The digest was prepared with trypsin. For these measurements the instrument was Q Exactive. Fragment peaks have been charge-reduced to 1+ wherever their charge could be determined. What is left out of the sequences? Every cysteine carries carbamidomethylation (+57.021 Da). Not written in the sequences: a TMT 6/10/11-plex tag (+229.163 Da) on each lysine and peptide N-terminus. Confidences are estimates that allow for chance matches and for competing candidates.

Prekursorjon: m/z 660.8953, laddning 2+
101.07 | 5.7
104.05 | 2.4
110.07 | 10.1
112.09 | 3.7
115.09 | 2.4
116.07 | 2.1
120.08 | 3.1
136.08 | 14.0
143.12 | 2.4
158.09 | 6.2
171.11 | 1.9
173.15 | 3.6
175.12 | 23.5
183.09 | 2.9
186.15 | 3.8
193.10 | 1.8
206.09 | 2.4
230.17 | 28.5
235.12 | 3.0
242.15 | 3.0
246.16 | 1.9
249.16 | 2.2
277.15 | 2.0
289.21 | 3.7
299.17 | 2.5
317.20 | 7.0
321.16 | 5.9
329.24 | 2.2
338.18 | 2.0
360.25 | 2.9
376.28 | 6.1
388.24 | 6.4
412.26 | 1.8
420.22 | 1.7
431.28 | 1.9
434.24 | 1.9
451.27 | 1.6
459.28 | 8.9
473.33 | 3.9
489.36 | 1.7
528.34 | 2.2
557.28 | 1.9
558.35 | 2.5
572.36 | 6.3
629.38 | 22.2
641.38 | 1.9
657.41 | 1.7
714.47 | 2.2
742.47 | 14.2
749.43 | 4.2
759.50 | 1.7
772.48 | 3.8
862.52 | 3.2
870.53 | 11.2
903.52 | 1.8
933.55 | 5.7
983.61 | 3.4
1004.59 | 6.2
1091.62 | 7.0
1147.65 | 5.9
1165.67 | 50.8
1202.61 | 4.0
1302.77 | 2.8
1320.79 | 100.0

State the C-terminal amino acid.
The residue is arginine (R).

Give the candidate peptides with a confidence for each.
SAALGLQLYR (prob. 0.99)

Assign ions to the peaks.
101.07: imm. Q | 112.09: imm. R-NH3 | 136.08: imm. Y | 158.09: y_1-NH3+ | 175.12: y_1+ | 230.17: cleaved tag | 242.15: int(ALG) | 289.21: a_1+ | 299.17: int(GLQ) | 317.20: b_1+ | 321.16: y_2-NH3+ | 338.18: y_2+ | 360.25: a_2+ | 388.24: b_2+ | 412.26: int(LGLQ) | 431.28: a_3+ | 434.24: y_3-NH3+ | 451.27: y_3+ | 459.28: b_3+ | 572.36: b_4+ | 629.38: b_5+ | 714.47: a_6+ | 742.47: b_6+ | 749.43: y_6+ | 862.52: y_7+ | 870.53: b_7+ | 933.55: y_8+ | 983.61: b_8+ | 1004.59: y_9+ | 1320.79: precursor+

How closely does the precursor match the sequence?
From the calculated m/z, 660.8955, an error of -0.3 ppm follows.

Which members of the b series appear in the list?
b1, b2, b3, b4, b5, b6, b7 and b8.

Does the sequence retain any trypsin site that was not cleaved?
None present.